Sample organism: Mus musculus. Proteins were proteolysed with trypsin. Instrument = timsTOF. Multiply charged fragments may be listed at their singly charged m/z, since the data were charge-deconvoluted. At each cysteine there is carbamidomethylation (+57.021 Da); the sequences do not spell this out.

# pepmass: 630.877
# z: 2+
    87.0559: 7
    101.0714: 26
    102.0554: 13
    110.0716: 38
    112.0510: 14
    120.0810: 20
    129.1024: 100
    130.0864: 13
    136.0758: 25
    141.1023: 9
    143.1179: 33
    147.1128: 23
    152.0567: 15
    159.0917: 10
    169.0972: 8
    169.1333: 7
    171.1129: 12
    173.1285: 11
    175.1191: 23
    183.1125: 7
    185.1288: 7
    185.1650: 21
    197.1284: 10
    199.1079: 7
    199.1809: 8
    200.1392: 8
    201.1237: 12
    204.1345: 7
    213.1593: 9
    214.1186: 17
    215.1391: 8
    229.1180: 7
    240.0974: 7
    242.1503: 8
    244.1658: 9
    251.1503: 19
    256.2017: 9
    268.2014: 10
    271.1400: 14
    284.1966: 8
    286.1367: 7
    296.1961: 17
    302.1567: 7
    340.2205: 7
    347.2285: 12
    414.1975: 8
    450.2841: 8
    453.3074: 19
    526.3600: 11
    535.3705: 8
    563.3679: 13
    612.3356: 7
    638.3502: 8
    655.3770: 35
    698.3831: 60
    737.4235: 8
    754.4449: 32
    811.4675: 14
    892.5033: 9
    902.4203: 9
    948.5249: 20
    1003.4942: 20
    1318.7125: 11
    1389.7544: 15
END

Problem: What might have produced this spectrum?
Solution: KALHIPESLPR
Certainty: almost certain, 99%

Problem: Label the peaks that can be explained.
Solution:
mz,ion
102.0554,immonium E
110.0716,immonium H
175.1191,y1
183.1125,b2-NH3
200.1392,b2
296.1961,b3-NH3
450.2841,b4
535.3705,a5
563.3679,b5
698.3831,y6
811.4675,y7
948.5249,y8

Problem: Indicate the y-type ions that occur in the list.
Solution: y1, y6, y7 and y8.

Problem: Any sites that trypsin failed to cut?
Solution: Uncut after K1; total 1.